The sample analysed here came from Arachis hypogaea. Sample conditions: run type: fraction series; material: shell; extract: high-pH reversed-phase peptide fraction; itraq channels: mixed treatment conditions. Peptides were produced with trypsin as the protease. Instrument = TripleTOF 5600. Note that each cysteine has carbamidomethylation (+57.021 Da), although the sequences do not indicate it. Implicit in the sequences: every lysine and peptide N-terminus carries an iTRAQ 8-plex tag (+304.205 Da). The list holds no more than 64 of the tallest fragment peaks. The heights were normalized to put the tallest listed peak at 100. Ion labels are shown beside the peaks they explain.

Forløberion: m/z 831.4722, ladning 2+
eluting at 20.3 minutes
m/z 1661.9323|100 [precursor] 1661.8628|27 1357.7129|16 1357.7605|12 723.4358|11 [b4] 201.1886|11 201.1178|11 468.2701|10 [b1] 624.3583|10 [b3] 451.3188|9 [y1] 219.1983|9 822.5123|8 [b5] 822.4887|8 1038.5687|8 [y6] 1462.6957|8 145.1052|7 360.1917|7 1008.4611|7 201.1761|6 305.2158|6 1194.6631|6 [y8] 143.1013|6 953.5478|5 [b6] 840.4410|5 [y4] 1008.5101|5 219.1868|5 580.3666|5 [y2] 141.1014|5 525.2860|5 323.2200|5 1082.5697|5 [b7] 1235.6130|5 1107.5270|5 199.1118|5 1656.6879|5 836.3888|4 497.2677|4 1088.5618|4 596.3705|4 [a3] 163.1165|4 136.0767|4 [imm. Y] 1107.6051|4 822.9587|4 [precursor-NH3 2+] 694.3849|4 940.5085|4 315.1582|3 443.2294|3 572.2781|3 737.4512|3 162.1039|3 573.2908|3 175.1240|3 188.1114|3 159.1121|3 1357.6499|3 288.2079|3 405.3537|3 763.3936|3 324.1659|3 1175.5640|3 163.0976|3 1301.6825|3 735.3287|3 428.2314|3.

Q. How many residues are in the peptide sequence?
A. The peptide is 9 residues long.

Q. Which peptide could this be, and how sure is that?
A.
#1 YGVVVMEEK, probability 99%

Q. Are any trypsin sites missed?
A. None present.

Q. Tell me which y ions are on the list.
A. y1, y2, y4, y6 and y8.

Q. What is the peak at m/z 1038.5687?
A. m/z 1038.5687 is labelled y6, which refers to the last 6 residues (VVMEEK), charge 1+.